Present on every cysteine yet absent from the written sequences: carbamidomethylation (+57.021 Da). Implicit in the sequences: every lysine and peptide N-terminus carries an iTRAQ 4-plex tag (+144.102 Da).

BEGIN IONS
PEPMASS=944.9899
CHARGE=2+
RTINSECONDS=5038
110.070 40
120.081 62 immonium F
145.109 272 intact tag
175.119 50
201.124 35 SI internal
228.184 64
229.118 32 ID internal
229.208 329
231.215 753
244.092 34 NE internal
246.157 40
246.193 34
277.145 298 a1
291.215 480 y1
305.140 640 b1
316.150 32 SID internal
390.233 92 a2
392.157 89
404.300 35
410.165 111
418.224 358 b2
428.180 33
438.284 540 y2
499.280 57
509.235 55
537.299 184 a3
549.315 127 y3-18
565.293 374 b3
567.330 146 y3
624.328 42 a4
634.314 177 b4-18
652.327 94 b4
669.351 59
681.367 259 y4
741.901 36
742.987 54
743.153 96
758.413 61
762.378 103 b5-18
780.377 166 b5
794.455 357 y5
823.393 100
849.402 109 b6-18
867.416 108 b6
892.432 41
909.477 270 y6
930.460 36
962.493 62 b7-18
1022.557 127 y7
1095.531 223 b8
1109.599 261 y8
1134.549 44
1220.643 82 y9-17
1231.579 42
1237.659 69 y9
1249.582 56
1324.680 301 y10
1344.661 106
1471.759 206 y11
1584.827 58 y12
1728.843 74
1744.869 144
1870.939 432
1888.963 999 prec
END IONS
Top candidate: CLFSQSIDLNEFK (confidence 99%)
Elemental formula: C79[13C]6H133N19[15N]2O25S; Error: +0.4 ppm; Share of listed intensity explained: 72%; Bond coverage: 12 of 12

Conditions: Organism: Neisseria gonorrhoeae. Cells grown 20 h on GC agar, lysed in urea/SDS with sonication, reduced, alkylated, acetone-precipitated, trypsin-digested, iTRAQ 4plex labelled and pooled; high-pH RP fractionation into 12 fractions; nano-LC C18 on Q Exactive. enzyme=trypsin. Recorded on Q Exactive.